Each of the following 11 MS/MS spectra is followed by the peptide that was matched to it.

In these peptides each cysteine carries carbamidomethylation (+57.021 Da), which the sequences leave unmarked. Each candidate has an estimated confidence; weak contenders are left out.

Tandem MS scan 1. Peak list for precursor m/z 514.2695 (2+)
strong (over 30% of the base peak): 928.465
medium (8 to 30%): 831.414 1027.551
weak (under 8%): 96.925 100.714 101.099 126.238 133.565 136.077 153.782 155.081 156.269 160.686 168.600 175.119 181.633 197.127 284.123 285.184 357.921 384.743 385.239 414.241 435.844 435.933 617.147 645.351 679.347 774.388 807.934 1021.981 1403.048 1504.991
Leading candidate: VPGEVNAWR, secure
Matched peaks: 155.08 is internal PG, 175.12 is y1, 197.13 is b2, 284.12 is internal PGE, 645.35 is y5, 774.39 is y6, 831.41 is y7, 928.47 is y8

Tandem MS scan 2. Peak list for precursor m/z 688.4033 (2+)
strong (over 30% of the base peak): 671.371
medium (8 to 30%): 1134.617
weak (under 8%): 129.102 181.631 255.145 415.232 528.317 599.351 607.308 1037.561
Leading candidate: IKPGFLIPAYEK, probable
Matched peaks: 129.10 is y1-18, 607.31 is y5, 1037.56 is y9, 1134.62 is y10

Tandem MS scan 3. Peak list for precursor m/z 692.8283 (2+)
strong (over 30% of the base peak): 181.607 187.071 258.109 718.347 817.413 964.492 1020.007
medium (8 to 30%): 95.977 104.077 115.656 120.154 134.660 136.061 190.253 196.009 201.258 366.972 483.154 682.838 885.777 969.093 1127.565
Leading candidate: GEAYFVDNNSLR, probable
Matched peaks: 187.07 is b2, 258.11 is b3, 718.35 is y6, 817.41 is y7, 964.49 is y8, 1127.57 is y9

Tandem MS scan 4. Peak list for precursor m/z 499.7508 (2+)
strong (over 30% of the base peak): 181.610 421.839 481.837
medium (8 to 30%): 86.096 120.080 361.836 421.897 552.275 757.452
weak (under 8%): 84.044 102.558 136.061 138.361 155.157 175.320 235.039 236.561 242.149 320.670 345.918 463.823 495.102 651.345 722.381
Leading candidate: EFAVFETR, probable
Matched peaks: 84.04 is E-18 immonium, 120.08 is F immonium, 552.28 is y4, 651.35 is y5, 722.38 is y6

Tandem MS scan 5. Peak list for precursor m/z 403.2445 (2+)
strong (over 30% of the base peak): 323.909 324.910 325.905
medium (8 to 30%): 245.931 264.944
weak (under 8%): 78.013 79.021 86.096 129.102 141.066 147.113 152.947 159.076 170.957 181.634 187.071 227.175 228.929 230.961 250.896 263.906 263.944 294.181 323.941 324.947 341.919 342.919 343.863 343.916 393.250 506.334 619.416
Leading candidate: GELLVFK, probable
Matched peaks: 86.10 is L/I immonium, 129.10 is y1-18, 147.11 is y1, 159.08 is a2, 187.07 is b2, 294.18 is y2, 393.25 is y3, 506.33 is y4, 619.42 is y5

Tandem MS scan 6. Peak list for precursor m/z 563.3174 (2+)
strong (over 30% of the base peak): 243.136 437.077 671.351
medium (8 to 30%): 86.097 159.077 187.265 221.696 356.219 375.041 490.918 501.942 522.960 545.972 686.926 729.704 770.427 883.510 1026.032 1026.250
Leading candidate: IELVPNSPTR, probable
Matched peaks: 86.10 is L/I immonium, 243.14 is b2, 356.22 is b3, 671.35 is y6, 770.43 is y7, 883.51 is y8

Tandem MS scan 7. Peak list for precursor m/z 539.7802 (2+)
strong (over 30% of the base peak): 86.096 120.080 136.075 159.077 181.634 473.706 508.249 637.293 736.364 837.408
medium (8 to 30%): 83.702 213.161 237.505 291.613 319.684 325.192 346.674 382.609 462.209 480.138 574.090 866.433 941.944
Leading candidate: AGLTVEGFER, probable
Matched peaks: 86.10 is L/I immonium, 120.08 is F immonium, 325.19 is b4-18, 508.25 is y4, 637.29 is y5, 736.36 is y6, 837.41 is y7

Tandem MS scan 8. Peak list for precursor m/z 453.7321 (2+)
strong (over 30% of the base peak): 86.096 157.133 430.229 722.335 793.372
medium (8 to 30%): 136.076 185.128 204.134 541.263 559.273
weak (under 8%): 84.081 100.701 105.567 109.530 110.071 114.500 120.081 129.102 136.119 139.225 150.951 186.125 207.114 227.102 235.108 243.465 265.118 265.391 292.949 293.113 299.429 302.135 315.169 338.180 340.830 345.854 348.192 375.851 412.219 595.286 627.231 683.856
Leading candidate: IAYEPEGK, secure
Matched peaks: 84.08 is K-17 immonium, 86.10 is L/I immonium, 129.10 is y1-18, 136.08 is Y immonium, 157.13 is a2, 185.13 is b2, 186.13 is y2-18, 204.13 is y2, 207.11 is internal AY-28, 227.10 is internal EP, 235.11 is internal AY, 265.12 is internal YE-28, 293.11 is internal YE, 315.17 is y3-18, 348.19 is b3, 412.22 is y4-18, 430.23 is y4, 541.26 is y5-18, 559.27 is y5, 722.34 is y6, 793.37 is y7

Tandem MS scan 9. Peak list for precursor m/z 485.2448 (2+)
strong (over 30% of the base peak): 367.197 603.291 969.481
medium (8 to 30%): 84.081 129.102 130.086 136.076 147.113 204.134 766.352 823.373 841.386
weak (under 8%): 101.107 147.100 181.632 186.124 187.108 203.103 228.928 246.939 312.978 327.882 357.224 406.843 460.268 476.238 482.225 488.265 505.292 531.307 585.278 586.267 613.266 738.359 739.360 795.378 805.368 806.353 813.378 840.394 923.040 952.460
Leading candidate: RTVMDYGK, secure
Matched peaks: 84.08 is K-17 immonium, 101.11 is K immonium, 129.10 is y1-18, 130.09 is y1-17, 136.08 is Y immonium, 147.11 is y1, 186.12 is y2-18, 187.11 is y2-17, 204.13 is y2, 357.22 is b3, 367.20 is y3, 460.27 is a4, 476.24 is parent-18^2, 482.23 is y4, 488.27 is b4, 585.28 is b5-18, 586.27 is b5-17, 603.29 is b5, 613.27 is y5, 738.36 is a6, 766.35 is b6, 795.38 is y7-18, 805.37 is b7-18, 806.35 is b7-17, 813.38 is y7, 823.37 is b7, 969.48 is parent

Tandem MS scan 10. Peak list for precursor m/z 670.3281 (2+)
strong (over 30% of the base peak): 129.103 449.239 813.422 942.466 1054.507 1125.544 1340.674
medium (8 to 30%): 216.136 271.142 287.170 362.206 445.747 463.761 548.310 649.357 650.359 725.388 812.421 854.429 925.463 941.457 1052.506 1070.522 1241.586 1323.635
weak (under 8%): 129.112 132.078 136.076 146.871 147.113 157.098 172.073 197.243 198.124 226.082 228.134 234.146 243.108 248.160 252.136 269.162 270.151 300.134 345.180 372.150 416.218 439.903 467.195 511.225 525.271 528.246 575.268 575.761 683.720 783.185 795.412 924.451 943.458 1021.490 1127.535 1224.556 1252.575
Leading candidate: VGNQEYTVSNTK, secure
Matched peaks: 129.10 is a2, 136.08 is Y immonium, 147.11 is y1, 157.10 is b2, 248.16 is y2, 271.14 is b3, 300.13 is internal GNQ, 345.18 is y3-17, 362.21 is y3, 449.24 is y4, 511.23 is b5-17, 528.25 is b5, 548.31 is y5, 649.36 is y6, 812.42 is y7, 941.46 is y8, 1052.51 is y9-17

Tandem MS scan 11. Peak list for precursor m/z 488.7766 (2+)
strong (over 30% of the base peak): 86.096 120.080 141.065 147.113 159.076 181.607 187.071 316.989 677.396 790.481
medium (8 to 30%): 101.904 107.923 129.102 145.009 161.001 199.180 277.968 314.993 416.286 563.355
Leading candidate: GELNFGLVK, secure
Matched peaks: 86.10 is L/I immonium, 120.08 is F immonium, 129.10 is y1-18, 147.11 is y1, 159.08 is a2, 187.07 is b2, 416.29 is y4, 563.36 is y5, 677.40 is y6, 790.48 is y7

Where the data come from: The protease here was trypsin. Acquisition was done on LTQ Orbitrap. Fragments with a clear isotope pattern were recalculated as singly charged ions.